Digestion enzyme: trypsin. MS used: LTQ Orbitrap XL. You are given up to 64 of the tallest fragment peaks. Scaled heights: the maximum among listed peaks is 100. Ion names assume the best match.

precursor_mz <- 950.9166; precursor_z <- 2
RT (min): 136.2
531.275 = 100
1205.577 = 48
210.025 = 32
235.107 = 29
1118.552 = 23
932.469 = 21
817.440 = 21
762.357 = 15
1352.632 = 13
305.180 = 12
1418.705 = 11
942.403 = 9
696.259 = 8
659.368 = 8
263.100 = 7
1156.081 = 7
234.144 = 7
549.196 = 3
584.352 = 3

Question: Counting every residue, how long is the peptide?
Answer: Length: 17 residues.

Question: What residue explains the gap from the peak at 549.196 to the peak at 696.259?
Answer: The observed gap, 147.063, agrees with the residue mass of phenylalanine (F), 147.068.

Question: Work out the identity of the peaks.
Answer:
y2	234.144
a2	235.107
b2	263.100
y3	305.180
y5	531.275
b5	549.196
y6	659.368
b6	696.259
y14++	762.357
y8	817.440
y9	932.469
prec-NH3++	942.403
y10	1118.552
y11	1205.577
y12	1352.632

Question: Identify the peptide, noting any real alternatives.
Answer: DFDGNFSWDSAKPEASK (high, 99%)

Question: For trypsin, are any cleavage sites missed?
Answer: Zero missed sites.

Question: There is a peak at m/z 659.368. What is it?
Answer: m/z 659.368, ion y6, the last 6 residues (KPEASK), charge 1+.